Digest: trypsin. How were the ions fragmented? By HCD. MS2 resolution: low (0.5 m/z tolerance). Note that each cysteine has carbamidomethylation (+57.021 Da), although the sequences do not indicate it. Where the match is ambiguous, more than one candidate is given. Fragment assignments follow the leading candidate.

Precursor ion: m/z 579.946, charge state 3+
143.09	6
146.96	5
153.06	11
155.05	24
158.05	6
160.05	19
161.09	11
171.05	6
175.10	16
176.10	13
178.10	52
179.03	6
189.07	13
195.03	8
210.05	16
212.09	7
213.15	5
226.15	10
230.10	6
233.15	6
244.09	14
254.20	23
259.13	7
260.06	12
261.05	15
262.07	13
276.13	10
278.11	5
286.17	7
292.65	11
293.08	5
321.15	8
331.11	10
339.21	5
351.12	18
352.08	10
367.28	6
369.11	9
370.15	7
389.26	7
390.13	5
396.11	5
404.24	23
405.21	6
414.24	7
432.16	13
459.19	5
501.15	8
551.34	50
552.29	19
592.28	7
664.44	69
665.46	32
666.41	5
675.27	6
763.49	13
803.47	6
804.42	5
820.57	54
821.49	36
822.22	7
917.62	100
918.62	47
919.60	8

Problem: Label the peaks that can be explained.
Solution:
y1 175.10
y3 404.24
y4 551.34
y5 664.44
y6 763.49
y7 820.57
y8 917.62
b2 189.07
b4 432.16
b5 592.28
b2-H2O 171.05
b3-H2O 286.17
b4-H2O 414.24
b6-H2O 675.27
y2 or a3 276.13
y3+i 405.21
y4+i 552.29
y5+i 665.46
y7+i 821.49
y8+i 918.62

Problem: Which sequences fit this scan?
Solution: TSDQCTQPGVIFQTR, probability 0.99

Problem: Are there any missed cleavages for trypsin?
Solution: There are none.

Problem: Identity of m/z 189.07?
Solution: m/z 189.07 is b2: the first 2 residues (TS), charge 1+.